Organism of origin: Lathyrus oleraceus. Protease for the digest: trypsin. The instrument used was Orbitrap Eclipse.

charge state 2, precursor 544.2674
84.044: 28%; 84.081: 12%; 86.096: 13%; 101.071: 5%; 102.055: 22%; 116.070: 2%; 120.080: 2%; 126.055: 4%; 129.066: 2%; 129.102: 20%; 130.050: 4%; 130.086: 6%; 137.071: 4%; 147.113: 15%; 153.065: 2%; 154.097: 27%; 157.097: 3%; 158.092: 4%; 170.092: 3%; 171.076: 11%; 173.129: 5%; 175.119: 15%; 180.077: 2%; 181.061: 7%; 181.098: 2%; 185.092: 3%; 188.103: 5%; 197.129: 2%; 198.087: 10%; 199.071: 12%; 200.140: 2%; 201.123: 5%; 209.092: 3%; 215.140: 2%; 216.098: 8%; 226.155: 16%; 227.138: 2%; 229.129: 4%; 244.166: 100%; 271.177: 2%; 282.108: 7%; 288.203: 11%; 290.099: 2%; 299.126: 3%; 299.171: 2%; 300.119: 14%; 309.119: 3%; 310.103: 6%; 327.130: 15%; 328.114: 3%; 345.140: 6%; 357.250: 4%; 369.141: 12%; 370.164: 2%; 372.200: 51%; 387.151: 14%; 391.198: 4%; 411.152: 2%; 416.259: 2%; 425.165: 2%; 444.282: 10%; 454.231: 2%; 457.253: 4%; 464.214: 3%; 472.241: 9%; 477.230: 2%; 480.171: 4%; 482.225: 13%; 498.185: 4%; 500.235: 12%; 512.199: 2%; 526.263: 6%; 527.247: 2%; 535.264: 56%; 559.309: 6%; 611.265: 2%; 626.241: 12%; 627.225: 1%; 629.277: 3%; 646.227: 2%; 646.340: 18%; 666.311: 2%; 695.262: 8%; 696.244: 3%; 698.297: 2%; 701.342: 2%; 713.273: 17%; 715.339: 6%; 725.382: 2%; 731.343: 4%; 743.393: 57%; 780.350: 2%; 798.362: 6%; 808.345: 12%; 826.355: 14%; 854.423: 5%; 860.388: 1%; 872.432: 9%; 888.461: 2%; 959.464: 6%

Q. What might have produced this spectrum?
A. QSEPSDSIPK (very strong, 99%)

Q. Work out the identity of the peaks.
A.
84.04  imm E-H2O
84.08  imm K-NH3
86.10  imm L/I
101.07  a1
102.06  imm E
129.10  y1-H2O
130.09  y1-NH3
147.11  y1
157.10  int. PS-CO
173.13  int. SI-CO
185.09  int. PS
188.10  a2
198.09  b2-H2O
199.07  b2-NH3
201.12  int. SI
216.10  b2
226.16  y2-H2O
227.14  y2-NH3
244.17  y2
282.11  int. PSD-H2O
290.10  int. SDS
300.12  int. PSD
327.13  b3-H2O
328.11  b3-NH3
345.14  b3
357.25  y3
372.20  y7++
387.15  int. PSDS
425.17  b4-NH3
444.28  y4
500.24  int. PSDSI
512.20  b5-NH3
535.26  precursor-H2O++
559.31  y5
626.24  b6-H2O
627.23  b6-NH3
646.34  y6
713.27  b7-H2O
725.38  y7-H2O
743.39  y7
826.36  b8-H2O
854.42  y8-H2O
872.43  y8
959.46  y9

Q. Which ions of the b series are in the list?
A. b2 and b3.

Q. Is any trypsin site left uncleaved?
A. Missed cleavages: none.

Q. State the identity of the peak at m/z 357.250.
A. At m/z 357.250 the ion is y3, which denotes the last 3 residues (IPK), charge 1+.

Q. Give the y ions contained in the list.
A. y1, y2, y3, y4, y5, y6, y7, y8 and y9.